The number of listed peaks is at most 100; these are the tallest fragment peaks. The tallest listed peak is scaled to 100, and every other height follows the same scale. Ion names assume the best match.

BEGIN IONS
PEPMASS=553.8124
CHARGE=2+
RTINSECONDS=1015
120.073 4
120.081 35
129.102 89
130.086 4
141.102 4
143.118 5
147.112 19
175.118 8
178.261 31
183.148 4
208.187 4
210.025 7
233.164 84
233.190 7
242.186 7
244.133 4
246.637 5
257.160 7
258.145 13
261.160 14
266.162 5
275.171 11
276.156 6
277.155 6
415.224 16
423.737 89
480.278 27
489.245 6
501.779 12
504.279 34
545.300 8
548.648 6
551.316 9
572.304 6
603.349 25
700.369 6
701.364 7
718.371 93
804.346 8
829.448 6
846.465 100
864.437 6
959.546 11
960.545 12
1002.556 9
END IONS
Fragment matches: 147.112 y1 | 275.171 y2 | 718.371 y6 | 846.465 y7 | 423.737 y7^2 | 959.546 y8 | 480.278 y8^2 | 261.160 b2 | 504.279 b4 | 603.349 b5 | 129.102 y1-18 | 130.086 y1-17 | 257.160 y2-18 | 258.145 y2-17 | 415.224 y7-17^2 | 244.133 b4-17^2 | 233.164 a2 | 545.300 precursor-17^2 | 242.186 int. LK | 120.081 immonium F | 960.545 y8 13C
Ranked matches: {"FLKDVTQQK": "99%"}
Modified residues: none; Formula: C50H83N13O15; Precursor mass error: -2.6 ppm; Intensity explained: 80%; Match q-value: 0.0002; Source protein: Cytochrome P450 2C70 (Cyp2c70, Q91W64)

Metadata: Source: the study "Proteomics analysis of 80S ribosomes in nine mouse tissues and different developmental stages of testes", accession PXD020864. Sample: Mus musculus. 80S monosomes isolated; proteins extracted in urea buffer, trypsin digested, desalted on tC18 Sep-Pak; nanoLC (Easy-nLC 1200, PepMap C18 trap and 25 cm analytical column) coupled to Orbitrap Fusion Lumos. Digested with trypsin. Instrument: Orbitrap Fusion Lumos; fragmentation: HCD.